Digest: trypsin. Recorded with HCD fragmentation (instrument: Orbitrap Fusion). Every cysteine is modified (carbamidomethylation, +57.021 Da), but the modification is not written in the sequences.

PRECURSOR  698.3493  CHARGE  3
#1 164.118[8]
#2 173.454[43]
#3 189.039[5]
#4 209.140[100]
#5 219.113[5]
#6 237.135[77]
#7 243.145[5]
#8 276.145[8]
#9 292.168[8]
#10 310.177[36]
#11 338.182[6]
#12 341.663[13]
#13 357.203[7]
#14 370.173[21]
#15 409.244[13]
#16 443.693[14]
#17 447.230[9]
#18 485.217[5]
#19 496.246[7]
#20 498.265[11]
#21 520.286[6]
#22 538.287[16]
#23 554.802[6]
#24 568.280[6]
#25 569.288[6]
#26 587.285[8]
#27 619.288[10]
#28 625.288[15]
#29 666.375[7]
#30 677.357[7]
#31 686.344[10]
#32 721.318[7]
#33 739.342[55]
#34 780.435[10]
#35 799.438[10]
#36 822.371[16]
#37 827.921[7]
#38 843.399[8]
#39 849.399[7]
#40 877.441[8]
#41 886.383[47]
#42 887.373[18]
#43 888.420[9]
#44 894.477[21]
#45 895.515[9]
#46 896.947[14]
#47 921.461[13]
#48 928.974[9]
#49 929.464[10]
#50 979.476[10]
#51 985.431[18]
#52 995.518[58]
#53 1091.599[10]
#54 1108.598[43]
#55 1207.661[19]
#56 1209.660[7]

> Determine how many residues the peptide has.
Length: 19 residues.

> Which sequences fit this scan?
HVTTGEGGM(+15.99)VLTNNKEVYK
Posterior probability: 99%

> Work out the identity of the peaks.
209.140 a2; 237.135 b2; 243.145 int(NK); 292.168 y2-H2O; 310.177 y2; 338.182 b3; 341.663 b7++; 370.173 b8++; 409.244 y3; 443.693 b9++; 496.246 b5; 498.265 y8++; 520.286 y4-H2O; 538.287 y4; 554.802 y9++; 625.288 b6; 666.375 y5; 721.318 b8-H2O; 739.342 b8; 780.435 y6; 822.371 b9-CH4SO; 827.921 y15++; 877.441 y7-NH3; 886.383 b9; 894.477 y7; 928.974 y17++; 985.431 b10; 995.518 y8; 1108.598 y9; 1207.661 y10

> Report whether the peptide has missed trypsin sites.
1, after K15.

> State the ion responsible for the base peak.
For m/z 209.140, the assignment is a2: the first 2 residues (HV), charge 1+, minus CO.

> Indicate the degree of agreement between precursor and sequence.
The error is +0.1 ppm relative to the theoretical m/z of 698.3492.